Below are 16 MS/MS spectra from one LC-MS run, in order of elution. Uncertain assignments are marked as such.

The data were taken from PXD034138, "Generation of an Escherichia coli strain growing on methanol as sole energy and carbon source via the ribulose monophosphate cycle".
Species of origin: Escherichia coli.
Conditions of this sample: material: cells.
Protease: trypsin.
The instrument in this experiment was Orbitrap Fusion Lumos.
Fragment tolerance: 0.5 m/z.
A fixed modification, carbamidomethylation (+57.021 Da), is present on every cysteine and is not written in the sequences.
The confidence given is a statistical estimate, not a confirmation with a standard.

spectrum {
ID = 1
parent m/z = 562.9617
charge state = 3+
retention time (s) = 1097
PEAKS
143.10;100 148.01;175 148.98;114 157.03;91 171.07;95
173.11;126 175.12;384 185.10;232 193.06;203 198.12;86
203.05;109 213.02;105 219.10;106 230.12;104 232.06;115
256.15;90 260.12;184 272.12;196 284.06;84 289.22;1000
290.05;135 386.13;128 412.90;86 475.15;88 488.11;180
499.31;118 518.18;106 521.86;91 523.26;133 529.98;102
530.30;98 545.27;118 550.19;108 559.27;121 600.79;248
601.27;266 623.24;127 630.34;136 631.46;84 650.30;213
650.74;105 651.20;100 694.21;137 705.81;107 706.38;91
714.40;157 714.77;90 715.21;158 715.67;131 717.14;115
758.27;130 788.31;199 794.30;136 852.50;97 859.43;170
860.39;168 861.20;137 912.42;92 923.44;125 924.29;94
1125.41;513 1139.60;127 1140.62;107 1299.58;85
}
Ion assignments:
| m/z | ion |
|---|---|
| 157.03 | y1-H2O |
| 175.12 | y1 |
| 232.06 | a2 |
| 260.12 | b2 |
| 272.12 | y2-NH3 |
| 289.22 | y2 |
| 386.13 | y3-H2O |
| 521.86 | y9^2 |
| 545.27 | y5-NH3 |
| 550.19 | y10^2 |
| 601.27 | y11^2 |
| 650.30 | y12^2 |
| 714.40 | y13^2 |
| 758.27 | y7 |
| 794.30 | y14^2 |
| 1125.41 | b10 |
| 1299.58 | y12 |
Proposed peptide: VCQVTGKRPVTGN[Deamidated]NR
How sure: 0.85
Other candidates: VCQVTGKRPVTGNN[Deamidated]R (0.10)
Elemental formula: C68H119N25O23S
Calculated mass: 1685.8631 Da
Mass error: +0.1 ppm
Cleavages seen: 10 of 14
Protein: Large ribosomal subunit protein bL28 (rpmB, P0A7M4)

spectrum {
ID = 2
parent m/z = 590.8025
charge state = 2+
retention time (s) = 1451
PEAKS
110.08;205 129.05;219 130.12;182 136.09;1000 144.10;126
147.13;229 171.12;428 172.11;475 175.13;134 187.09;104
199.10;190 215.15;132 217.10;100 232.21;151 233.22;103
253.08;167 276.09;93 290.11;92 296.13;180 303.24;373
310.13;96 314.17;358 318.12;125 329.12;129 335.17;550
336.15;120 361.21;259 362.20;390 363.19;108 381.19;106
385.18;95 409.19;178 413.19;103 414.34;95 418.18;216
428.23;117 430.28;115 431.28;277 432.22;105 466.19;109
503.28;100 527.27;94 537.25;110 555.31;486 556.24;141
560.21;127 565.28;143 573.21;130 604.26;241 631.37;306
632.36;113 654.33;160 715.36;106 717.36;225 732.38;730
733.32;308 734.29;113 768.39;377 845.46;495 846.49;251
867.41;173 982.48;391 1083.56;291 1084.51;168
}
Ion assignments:
| m/z | ion |
|---|---|
| 129.05 | y1-H2O |
| 136.09 | immonium Y |
| 147.13 | y1 |
| 303.24 | y2 |
| 318.12 | b3-H2O |
| 336.15 | b3 |
| 413.19 | y3-H2O |
| 431.28 | y3 |
| 560.21 | y4 |
| 604.26 | b6-NH3 |
| 631.37 | y5 |
| 632.36 | y5+i |
| 715.36 | y6-NH3 |
| 732.38 | y6 |
| 733.32 | y6+i |
| 845.46 | y7 |
| 846.49 | y7+i |
Proposed peptide: N[Deamidated]GYLTAEQRK
How sure: 0.65
Other candidates: another sequence or form (0.35)

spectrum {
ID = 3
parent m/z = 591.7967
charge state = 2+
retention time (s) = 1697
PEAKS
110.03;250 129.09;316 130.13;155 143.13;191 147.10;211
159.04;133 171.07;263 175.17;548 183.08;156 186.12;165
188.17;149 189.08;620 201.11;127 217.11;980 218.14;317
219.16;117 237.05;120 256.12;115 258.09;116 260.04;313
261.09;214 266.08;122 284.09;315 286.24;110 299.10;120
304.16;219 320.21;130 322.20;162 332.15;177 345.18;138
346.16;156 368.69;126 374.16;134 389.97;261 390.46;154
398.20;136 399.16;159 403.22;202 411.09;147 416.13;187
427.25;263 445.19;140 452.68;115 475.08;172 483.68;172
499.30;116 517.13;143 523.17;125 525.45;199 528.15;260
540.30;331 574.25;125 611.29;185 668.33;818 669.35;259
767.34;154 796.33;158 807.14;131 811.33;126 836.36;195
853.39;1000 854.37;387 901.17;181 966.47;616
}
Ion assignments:
| m/z | ion |
|---|---|
| 110.03 | immonium H |
| 175.17 | y1 |
| 189.08 | a2 |
| 217.11 | b2 |
| 304.16 | y2 |
| 403.22 | y3 |
| 427.25 | y8^2 |
| 540.30 | y4 |
| 611.29 | y5 |
| 668.33 | y6 |
| 669.35 | y6+i |
| 796.33 | y7 |
| 836.36 | y8-NH3 |
| 853.39 | y8 |
| 854.37 | y8+i |
| 966.47 | y9 |
Proposed peptide: SELGQGAHVER
How sure: 0.99
Elemental formula: C48H79N17O18
Calculated mass: 1181.5789 Da
Mass error: -0.0 ppm
Cleavages seen: 9 of 10
Protein: Acetolactate synthase isozyme 3 small subunit (ilvH, P00894)
Termini: one end was not made by the enzyme

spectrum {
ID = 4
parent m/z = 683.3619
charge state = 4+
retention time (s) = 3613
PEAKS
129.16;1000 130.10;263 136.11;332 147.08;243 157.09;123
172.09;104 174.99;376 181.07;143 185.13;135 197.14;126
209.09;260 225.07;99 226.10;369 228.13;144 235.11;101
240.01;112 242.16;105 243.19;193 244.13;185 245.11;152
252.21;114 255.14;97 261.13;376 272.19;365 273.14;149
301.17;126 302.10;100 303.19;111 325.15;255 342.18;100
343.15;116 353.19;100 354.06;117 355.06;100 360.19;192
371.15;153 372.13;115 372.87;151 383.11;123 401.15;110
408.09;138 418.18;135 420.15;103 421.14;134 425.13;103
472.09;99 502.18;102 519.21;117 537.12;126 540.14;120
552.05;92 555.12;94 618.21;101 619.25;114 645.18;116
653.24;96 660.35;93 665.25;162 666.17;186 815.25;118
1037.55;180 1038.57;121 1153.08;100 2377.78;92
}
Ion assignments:
| m/z | ion |
|---|---|
| 129.16 | a1 |
| 136.11 | b2^2 |
| 157.09 | y1-H2O |
| 174.99 | y1 |
| 243.19 | a2 |
| 301.17 | y3-H2O |
| 372.87 | b6^2 |
| 401.15 | b3-NH3 |
| 408.09 | b7^2 |
| 418.18 | b3 |
| 420.15 | y4 |
| 421.14 | y8^2 |
| 519.21 | y10^2 or y15-H2O^3 |
| 540.14 | y5-NH3 |
| 645.18 | b5 |
| 815.25 | b7 |
| 1037.55 | y10 |
| 1038.57 | y10+i |
Proposed peptide: RNM[Oxidation]INVALNN[Deamidated]GTLQHPVKGVHTGSR
How sure: 0.65
Other candidates: RNM[Oxidation]INVALN[Deamidated]NGTLQHPVKGVHTGSR (0.15); another sequence or form (0.20)

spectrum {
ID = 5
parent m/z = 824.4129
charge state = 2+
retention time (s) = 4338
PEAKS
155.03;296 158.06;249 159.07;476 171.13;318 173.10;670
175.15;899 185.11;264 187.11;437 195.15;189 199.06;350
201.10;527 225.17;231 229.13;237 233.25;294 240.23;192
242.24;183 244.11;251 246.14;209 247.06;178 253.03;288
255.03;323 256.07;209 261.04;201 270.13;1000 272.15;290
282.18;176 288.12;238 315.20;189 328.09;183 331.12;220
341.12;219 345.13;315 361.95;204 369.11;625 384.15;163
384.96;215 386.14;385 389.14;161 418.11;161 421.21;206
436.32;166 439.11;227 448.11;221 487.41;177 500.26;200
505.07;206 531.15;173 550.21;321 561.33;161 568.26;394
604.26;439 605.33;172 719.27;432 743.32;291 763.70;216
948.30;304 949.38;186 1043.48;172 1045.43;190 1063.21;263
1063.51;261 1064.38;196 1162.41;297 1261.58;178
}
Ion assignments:
| m/z | ion |
|---|---|
| 158.06 | y1-NH3 |
| 173.10 | a2 |
| 175.15 | y1 |
| 201.10 | b2 |
| 270.13 | b3-H2O |
| 288.12 | b3 |
| 331.12 | y3 |
| 369.11 | b4-H2O |
| 604.26 | y6 |
| 605.33 | y6+i |
| 719.27 | y7 |
| 948.30 | y9 |
| 949.38 | y9+i |
| 1045.43 | y10-H2O |
| 1063.21 | y10 |
| 1162.41 | y11 |
| 1261.58 | y12 |
Proposed peptide: SISVVVN[Deamidated]NDDATTGVR
How sure: 0.60
Other candidates: SISVVVNN[Deamidated]DDATTGVR (0.35)
Protein: Bifunctional aspartokinase/homoserine dehydrogenase 1 (thrA, P00561)

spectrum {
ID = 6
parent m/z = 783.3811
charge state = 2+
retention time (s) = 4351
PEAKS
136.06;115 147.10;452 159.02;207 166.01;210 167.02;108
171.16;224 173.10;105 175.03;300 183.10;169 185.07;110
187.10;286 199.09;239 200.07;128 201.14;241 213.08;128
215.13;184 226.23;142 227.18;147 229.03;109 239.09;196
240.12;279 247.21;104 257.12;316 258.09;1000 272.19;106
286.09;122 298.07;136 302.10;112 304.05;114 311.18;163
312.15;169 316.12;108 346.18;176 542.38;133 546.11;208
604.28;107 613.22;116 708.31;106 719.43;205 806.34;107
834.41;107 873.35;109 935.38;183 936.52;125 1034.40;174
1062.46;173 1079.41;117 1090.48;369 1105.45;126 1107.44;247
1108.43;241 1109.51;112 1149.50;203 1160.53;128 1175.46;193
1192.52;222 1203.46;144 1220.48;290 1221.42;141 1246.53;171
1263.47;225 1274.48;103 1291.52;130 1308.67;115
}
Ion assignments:
| m/z | ion |
|---|---|
| 147.10 | y1 |
| 159.02 | b1 |
| 240.12 | b2-H2O |
| 257.12 | y2-H2O |
| 258.09 | b2 |
| 311.18 | b3-H2O |
| 346.18 | y3 |
| 873.35 | b8 |
| 1079.41 | a10 |
| 1090.48 | b10-NH3 or y10-H2O |
| 1107.44 | b10 |
| 1192.52 | a11 |
| 1203.46 | b11-NH3 |
| 1220.48 | b11 |
| 1221.42 | b11+i |
| 1274.48 | b12-NH3 |
| 1291.52 | b12 |
| 1308.67 | y12 |
Proposed peptide: [Carbamyl]-DVAESDRGFSLAQK
How sure: 0.55
Other candidates: another sequence or form (0.45)

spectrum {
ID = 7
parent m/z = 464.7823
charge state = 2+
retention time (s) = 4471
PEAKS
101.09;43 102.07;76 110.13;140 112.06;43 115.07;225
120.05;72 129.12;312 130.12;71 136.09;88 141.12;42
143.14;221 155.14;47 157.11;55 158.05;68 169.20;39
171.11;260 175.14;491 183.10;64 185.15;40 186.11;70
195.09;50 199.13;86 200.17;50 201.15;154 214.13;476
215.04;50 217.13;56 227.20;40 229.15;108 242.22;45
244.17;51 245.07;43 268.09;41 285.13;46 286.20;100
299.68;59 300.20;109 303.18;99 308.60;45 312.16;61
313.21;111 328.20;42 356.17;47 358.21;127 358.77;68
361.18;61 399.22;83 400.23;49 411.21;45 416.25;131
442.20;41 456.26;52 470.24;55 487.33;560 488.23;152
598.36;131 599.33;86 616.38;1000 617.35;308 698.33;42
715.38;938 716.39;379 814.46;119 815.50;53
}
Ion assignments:
| m/z | ion |
|---|---|
| 115.07 | b1 |
| 157.11 | y1-H2O |
| 158.05 | y1-NH3 |
| 175.14 | y1 |
| 186.11 | a2 |
| 214.13 | b2 |
| 244.17 | y4^2 |
| 286.20 | y2-NH3 |
| 303.18 | y2 |
| 313.21 | b3 |
| 358.21 | y6^2 |
| 399.22 | y3-NH3 |
| 416.25 | y3 |
| 442.20 | b4 |
| 470.24 | y4-NH3 |
| 487.33 | y4 |
| 488.23 | y4+i |
| 598.36 | y5-H2O or a6 |
| 616.38 | y5 |
| 617.35 | y5+i |
| 698.33 | y6-NH3 |
| 715.38 | y6 |
| 716.39 | y6+i |
| 814.46 | y7 |
| 815.50 | y7+i |
Proposed peptide: [Carbamyl]-AVVEALKR
How sure: 0.90
Elemental formula: C40H73N13O12
Calculated mass: 927.5502 Da
Mass error: -0.1 ppm
Cleavages seen: 7 of 7
Protein: Dihydrolipoyllysine-residue succinyltransferase component of 2-oxoglutarate dehydrogenase complex (sucB, P0AFG7)

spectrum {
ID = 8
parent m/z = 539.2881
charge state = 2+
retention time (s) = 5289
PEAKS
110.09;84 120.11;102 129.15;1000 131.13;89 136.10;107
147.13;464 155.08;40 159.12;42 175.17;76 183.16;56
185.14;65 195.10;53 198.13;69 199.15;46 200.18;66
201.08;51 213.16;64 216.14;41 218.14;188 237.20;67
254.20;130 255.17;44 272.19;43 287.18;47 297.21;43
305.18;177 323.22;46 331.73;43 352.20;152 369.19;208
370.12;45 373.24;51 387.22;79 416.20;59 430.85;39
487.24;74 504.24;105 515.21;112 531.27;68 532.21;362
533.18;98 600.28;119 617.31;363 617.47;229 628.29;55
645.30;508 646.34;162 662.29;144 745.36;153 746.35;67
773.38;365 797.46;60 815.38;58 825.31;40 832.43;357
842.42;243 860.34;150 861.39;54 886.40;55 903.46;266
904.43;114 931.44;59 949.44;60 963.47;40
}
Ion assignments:
| m/z | ion |
|---|---|
| 129.15 | y1-H2O |
| 136.10 | immonium Y |
| 147.13 | y1 |
| 200.18 | y2-H2O |
| 218.14 | y2 |
| 237.20 | b2-NH3 |
| 254.20 | b2 |
| 287.18 | y3-H2O |
| 305.18 | y3 |
| 352.20 | b3-NH3 |
| 369.19 | b3 |
| 370.12 | b3+i |
| 416.20 | y4-NH3 |
| 504.24 | a4 |
| 515.21 | b4-NH3 |
| 532.21 | b4 |
| 533.18 | b4+i |
| 617.31 | a5 |
| 628.29 | b5-NH3 |
| 645.30 | b5 |
| 646.34 | b5+i |
| 745.36 | a6 |
| 773.38 | b6 |
| 832.43 | a7 |
| 842.42 | b7-H2O |
| 860.34 | b7 |
| 861.39 | b7+i |
| 903.46 | a8 |
| 931.44 | b8 |
| 963.47 | y8-NH3 |
Proposed peptide: PRDYLQSAK
How sure: 0.99
Elemental formula: C47H76N14O15
Calculated mass: 1076.5615 Da
Mass error: +0.2 ppm
Cleavages seen: 7 of 8
Protein: D-tagatose-1,6-bisphosphate aldolase subunit GatY (gatY, Q8X4R2)
Termini: one end was not made by the enzyme

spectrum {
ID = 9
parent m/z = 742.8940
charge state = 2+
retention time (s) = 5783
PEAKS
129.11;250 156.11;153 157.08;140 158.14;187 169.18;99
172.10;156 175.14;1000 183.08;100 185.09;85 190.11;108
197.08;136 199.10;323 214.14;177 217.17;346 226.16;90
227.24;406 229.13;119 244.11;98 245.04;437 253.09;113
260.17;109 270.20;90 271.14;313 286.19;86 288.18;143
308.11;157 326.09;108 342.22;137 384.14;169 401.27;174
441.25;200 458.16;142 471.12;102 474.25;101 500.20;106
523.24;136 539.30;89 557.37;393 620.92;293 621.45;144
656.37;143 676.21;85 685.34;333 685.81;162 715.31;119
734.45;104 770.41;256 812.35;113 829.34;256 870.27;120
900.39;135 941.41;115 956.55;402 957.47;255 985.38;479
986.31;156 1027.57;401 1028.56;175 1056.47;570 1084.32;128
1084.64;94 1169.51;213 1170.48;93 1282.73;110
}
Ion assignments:
| m/z | ion |
|---|---|
| 175.14 | y1 |
| 217.17 | a2 |
| 245.04 | b2 |
| 270.20 | y2-H2O |
| 271.14 | y2-NH3 |
| 288.18 | y2 |
| 401.27 | y3 |
| 441.25 | b4-NH3 or y8-H2O^2 |
| 458.16 | b4 |
| 500.20 | y4 |
| 539.30 | y5-H2O |
| 557.37 | y5 |
| 620.92 | y12^2 |
| 656.37 | y6 |
| 685.34 | y13^2 |
| 715.31 | b7 |
| 770.41 | y7 |
| 812.35 | b8-NH3 |
| 829.34 | b8 |
| 900.39 | a9 |
| 956.55 | y9 |
| 957.47 | y9+i |
| 985.38 | b10 |
| 986.31 | b10+i |
| 1027.57 | y10 |
| 1028.56 | y10+i |
Proposed peptide: DEGRAGENVGVLLR
How sure: 0.99
Elemental formula: C61H105N21O22
Calculated mass: 1483.7743 Da
Mass error: -0.6 ppm
Cleavages seen: 11 of 13
Protein: Elongation factor Tu (tufA, P0A6N3)
Termini: one end was not made by the enzyme

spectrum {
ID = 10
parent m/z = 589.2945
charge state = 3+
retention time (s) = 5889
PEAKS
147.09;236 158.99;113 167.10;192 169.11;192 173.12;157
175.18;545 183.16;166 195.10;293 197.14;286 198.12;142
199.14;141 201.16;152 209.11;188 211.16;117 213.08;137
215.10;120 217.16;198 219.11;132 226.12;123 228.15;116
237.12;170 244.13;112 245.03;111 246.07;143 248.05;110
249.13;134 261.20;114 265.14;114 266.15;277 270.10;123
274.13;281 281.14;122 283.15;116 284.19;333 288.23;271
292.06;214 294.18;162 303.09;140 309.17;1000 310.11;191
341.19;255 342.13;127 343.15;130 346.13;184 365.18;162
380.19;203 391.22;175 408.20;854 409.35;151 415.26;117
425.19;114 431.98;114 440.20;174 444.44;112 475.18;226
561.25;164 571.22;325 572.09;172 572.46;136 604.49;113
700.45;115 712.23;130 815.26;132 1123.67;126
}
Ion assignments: none made
Proposed peptide: unidentified

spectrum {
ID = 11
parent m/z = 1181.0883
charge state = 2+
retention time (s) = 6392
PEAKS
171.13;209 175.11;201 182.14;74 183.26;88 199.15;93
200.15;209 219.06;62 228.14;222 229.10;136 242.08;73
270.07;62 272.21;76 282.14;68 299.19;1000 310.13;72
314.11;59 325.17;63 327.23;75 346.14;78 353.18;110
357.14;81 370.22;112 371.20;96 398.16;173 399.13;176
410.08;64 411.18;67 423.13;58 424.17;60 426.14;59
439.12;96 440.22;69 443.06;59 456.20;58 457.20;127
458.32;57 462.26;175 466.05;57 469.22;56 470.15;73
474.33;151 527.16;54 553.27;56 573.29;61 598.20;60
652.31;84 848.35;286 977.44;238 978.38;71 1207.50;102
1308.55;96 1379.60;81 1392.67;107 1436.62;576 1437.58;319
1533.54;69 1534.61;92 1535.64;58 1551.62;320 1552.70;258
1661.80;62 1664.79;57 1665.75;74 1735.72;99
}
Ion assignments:
| m/z | ion |
|---|---|
| 171.13 | b2 |
| 175.11 | y1 |
| 272.21 | y2-NH3 |
| 282.14 | b3-NH3 |
| 299.19 | b3 |
| 346.14 | y3 |
| 370.22 | a4 |
| 398.16 | b4 |
| 456.20 | y4-H2O |
| 457.20 | y4-NH3 |
| 469.22 | a5 |
| 474.33 | y4 |
| 573.29 | y5 |
| 598.20 | a6 |
| 848.35 | y8 |
| 977.44 | y9 |
| 978.38 | y9+i |
| 1207.50 | y11 |
| 1308.55 | y12 |
| 1379.60 | y13 |
| 1436.62 | y14 |
| 1437.58 | y14+i |
| 1533.54 | y15-H2O |
| 1534.61 | y15-NH3 |
| 1535.64 | y15-NH3+i |
| 1551.62 | y15 |
| 1664.79 | y16 |
| 1735.72 | y17 |
Proposed peptide: GIQVVEAIN[Deamidated]GATTEEGAFVQGNR
How sure: 0.40
Other candidates: another sequence or form (0.60)

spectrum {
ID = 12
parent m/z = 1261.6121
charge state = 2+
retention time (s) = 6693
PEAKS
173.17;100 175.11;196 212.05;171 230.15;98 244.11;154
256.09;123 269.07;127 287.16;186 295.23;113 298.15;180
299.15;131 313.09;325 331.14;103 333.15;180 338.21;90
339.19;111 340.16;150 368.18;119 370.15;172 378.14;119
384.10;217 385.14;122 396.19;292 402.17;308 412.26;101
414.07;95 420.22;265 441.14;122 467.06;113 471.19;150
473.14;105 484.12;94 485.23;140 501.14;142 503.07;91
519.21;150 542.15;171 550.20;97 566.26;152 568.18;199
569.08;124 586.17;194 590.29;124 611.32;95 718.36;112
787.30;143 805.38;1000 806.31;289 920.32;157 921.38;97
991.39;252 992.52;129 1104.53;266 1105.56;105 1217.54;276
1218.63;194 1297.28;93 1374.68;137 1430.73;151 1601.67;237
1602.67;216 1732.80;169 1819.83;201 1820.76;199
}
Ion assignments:
| m/z | ion |
|---|---|
| 175.11 | y1 |
| 212.05 | b3-H2O |
| 230.15 | b3 |
| 313.09 | b4-H2O |
| 331.14 | b4 |
| 333.15 | y3 |
| 384.10 | b5-H2O |
| 402.17 | b5 |
| 420.22 | y4 |
| 485.23 | b6-H2O |
| 501.14 | y5-H2O |
| 503.07 | b6 |
| 519.21 | y5 |
| 586.17 | b7-H2O |
| 590.29 | y6 |
| 718.36 | y8 |
| 787.30 | y9-H2O |
| 805.38 | y9 |
| 806.31 | y9+i |
| 920.32 | y10 |
| 921.38 | b10 |
| 991.39 | y11 |
| 992.52 | y11+i |
| 1104.53 | y12 |
| 1105.56 | y12+i |
| 1217.54 | y13 |
| 1218.63 | y13+i |
| 1430.73 | y16 |
| 1601.67 | y18 |
| 1732.80 | y19 |
| 1819.83 | y20 |
| 1820.76 | y20+i |
Proposed peptide: N[Deamidated]GGTATTVSMGNGGVLLADSGAAVSGTR
How sure: 0.98
Elemental formula: C101H172N32O41S
Calculated mass: 2521.2078 Da
Mass error: +0.7 ppm
Cleavages seen: 19 of 27
Protein: Antigen 43 (flu, P39180)

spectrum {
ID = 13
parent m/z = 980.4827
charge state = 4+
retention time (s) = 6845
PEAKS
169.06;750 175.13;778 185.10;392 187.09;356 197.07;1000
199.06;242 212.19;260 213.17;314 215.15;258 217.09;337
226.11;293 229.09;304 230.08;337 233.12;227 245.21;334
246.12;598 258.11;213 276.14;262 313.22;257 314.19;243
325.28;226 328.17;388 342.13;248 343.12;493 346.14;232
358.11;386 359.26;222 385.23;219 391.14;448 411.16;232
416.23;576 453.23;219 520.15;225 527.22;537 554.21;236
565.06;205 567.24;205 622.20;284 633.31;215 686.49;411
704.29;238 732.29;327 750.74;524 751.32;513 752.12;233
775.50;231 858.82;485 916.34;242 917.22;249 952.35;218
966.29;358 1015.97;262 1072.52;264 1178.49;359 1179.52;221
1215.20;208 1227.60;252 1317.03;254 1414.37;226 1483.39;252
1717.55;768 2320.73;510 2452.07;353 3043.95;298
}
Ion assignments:
| m/z | ion |
|---|---|
| 175.13 | y1 |
| 229.09 | y2-NH3 |
| 246.12 | y2 |
| 258.11 | b2-H2O |
| 276.14 | b2 |
| 342.13 | y3-NH3 |
| 359.26 | y3 |
| 391.14 | b3 |
| 416.23 | y4 |
| 520.15 | b4 |
| 527.22 | y5-H2O |
| 622.20 | y12^2 |
| 633.31 | b5 |
| 686.49 | y13^2 |
| 704.29 | a6 |
| 732.29 | b6 |
| 750.74 | y14^2 |
| 858.82 | y16^2 |
| 916.34 | y17^2 |
| 966.29 | y18^2 |
| 1015.97 | y19^2 |
| 1072.52 | y20^2 |
| 1215.20 | y23^2 |
Proposed peptide: FKDEIVPVMTQSN[Deamidated]GQTLVVDTDEQPRTDASAEGLAR
How sure: 0.80
Other candidates: FKDEIVPVMTQSNGQTLVVDTDEQPRTDASAEGLAR isolated at M+1 (0.10); FKDEIVPVMTQ[Deamidated]SNGQTLVVDTDEQPRTDASAEGLAR (0.05)
Protein: Probable acetyl-CoA acetyltransferase (yqeF, Q46939)

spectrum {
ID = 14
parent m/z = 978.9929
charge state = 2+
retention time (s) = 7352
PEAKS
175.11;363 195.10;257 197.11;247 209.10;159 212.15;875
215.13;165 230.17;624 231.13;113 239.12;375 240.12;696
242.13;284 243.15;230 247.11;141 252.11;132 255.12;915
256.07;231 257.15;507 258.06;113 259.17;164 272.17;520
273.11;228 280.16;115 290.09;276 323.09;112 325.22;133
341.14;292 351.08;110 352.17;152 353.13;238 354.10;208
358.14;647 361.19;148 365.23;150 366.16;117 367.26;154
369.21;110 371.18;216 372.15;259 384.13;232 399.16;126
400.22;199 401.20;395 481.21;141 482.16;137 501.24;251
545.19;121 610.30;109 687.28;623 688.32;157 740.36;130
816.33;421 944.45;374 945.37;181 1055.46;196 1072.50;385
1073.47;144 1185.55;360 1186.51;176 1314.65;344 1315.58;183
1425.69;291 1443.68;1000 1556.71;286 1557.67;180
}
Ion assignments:
| m/z | ion |
|---|---|
| 175.11 | y1 |
| 255.12 | b2-H2O or y2-NH3 |
| 272.17 | y2 |
| 273.11 | b2 |
| 384.13 | b3-NH3 |
| 400.22 | y3 |
| 401.20 | b3 |
| 501.24 | y4 |
| 687.28 | y5 |
| 688.32 | y5+i |
| 816.33 | y6 |
| 944.45 | y7 |
| 945.37 | y7+i |
| 1055.46 | y8-NH3 |
| 1072.50 | y8 |
| 1073.47 | y8+i |
| 1185.55 | y9 |
| 1186.51 | y9+i |
| 1314.65 | y10 |
| 1315.58 | y10+i |
| 1425.69 | y11-H2O |
| 1443.68 | y11 |
| 1556.71 | y12 |
Proposed peptide: [Carbamyl]-TQQIEELQKEWTQPR
How sure: 0.85
Other candidates: another sequence or form (0.15)
Elemental formula: C84H133N25O29
Calculated mass: 1955.9701 Da
Mass error: +0.6 ppm
Cleavages seen: 13 of 14
Protein: Isocitrate lyase (aceA, P0A9G6)

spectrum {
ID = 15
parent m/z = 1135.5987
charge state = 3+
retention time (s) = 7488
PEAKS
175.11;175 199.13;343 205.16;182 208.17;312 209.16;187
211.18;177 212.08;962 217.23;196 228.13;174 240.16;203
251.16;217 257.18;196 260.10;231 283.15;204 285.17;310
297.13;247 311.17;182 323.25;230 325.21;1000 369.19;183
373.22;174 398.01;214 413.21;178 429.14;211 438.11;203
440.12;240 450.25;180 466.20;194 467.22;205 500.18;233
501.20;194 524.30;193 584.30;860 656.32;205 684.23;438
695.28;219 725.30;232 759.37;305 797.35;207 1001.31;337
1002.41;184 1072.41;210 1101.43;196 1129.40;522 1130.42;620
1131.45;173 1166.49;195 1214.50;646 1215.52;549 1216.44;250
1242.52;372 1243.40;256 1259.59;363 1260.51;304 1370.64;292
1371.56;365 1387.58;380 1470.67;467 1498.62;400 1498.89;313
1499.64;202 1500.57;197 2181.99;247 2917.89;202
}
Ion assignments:
| m/z | ion |
|---|---|
| 260.10 | y2 |
| 283.15 | a2 |
| 311.17 | b2 |
| 373.22 | y3 |
| 413.21 | y7^2 |
| 450.25 | b3-NH3 |
| 467.22 | b3 |
| 584.30 | y5 |
| 695.28 | y6-NH3 |
| 725.30 | b5 |
| 759.37 | y20^3 |
| 1001.31 | b7 |
| 1002.41 | b7+i |
| 1072.41 | b8 |
| 1101.43 | a9 |
| 1129.40 | b9 |
| 1166.49 | y21^2 |
| 1214.50 | a10 |
| 1242.52 | b10 |
| 1243.40 | b10+i |
| 1370.64 | b11 |
| 1470.67 | a12 |
| 1498.62 | b12 |
| 2181.99 | b18 |
Proposed peptide: YFREEFEAGIKQPFSNTHLINGIQPNLLK isolated at M+1
How sure: 0.98
Elemental formula: C157H239N41O44
Calculated mass: 3402.7725 Da
Cleavages seen: 14 of 28
Protein: NADH-quinone oxidoreductase subunit F (nuoF, P31979)

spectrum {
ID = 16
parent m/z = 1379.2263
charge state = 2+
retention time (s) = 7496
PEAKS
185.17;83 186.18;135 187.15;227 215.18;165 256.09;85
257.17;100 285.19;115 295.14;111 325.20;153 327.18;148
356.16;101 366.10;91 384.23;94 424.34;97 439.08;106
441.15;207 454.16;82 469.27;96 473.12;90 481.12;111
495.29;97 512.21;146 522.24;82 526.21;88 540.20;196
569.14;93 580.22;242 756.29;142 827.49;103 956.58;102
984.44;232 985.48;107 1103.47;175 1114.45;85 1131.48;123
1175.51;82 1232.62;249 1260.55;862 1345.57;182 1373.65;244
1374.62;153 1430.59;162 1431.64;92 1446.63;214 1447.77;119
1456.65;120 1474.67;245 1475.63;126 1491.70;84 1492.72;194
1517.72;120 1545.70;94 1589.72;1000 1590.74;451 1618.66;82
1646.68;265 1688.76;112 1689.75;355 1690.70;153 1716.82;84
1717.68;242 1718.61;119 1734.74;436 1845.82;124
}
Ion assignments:
| m/z | ion |
|---|---|
| 187.15 | a2 |
| 215.18 | b2 |
| 454.16 | b5-H2O |
| 512.21 | y5-NH3 |
| 756.29 | b7 |
| 827.49 | a8 |
| 984.44 | b9 |
| 985.48 | b9+i |
| 1103.47 | a10 |
| 1114.45 | b10-NH3 |
| 1131.48 | b10 |
| 1232.62 | a11 |
| 1260.55 | b11 |
| 1345.57 | a12 |
| 1373.65 | b12 |
| 1374.62 | b12+i |
| 1456.65 | b13-H2O |
| 1474.67 | b13 |
| 1475.63 | b13+i |
| 1589.72 | b14 |
| 1590.74 | b14+i |
| 1646.68 | b15 |
| 1689.75 | a16 |
| 1717.68 | b16 |
| 1718.61 | b16+i |
| 1845.82 | b17 |
Proposed peptide: TLAEGQRVEFEITN[Deamidated]GAKGPSAANVIAL
How sure: 0.85
Other candidates: another sequence or form (0.15)
Elemental formula: C120H197N33O41
Calculated mass: 2756.4345 Da
Mass error: +1.3 ppm
Cleavages seen: 11 of 26
Protein: Cold shock-like protein CspE (cspE, P0A974)